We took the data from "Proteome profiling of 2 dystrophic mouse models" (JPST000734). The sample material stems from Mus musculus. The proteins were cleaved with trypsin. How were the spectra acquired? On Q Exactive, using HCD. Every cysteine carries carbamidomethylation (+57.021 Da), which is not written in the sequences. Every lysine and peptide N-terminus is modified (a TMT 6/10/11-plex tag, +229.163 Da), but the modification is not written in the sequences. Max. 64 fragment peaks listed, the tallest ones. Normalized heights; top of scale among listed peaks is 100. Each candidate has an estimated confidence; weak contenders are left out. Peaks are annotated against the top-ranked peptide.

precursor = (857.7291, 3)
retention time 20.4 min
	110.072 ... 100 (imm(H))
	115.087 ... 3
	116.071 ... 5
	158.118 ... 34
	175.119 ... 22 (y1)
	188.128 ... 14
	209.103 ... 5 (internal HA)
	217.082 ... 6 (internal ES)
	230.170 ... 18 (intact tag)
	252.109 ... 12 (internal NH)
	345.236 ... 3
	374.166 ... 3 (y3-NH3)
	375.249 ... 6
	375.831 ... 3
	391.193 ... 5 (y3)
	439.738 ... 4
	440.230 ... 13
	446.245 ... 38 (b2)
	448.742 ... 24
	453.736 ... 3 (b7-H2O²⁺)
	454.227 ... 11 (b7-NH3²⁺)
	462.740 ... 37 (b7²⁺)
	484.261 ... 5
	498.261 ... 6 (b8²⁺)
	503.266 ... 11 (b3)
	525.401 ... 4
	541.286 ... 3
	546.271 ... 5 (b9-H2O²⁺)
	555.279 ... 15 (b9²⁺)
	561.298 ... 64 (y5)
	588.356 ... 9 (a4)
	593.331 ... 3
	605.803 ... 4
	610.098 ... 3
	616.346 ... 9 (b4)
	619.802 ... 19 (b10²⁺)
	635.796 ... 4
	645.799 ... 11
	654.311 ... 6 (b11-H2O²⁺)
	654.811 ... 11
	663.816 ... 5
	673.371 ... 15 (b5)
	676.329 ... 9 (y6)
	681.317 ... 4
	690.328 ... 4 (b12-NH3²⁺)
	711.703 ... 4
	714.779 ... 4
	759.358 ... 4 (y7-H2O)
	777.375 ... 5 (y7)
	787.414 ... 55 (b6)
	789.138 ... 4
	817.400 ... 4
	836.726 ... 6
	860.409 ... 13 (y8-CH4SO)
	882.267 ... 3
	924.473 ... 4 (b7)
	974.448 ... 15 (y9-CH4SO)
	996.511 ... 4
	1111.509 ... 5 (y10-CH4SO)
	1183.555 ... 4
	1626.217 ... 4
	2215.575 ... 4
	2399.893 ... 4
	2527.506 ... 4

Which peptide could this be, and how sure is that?
  TN[Deamidated]GLGNHANESAHNM[Oxidation]TDGLSER (prob. 0.95)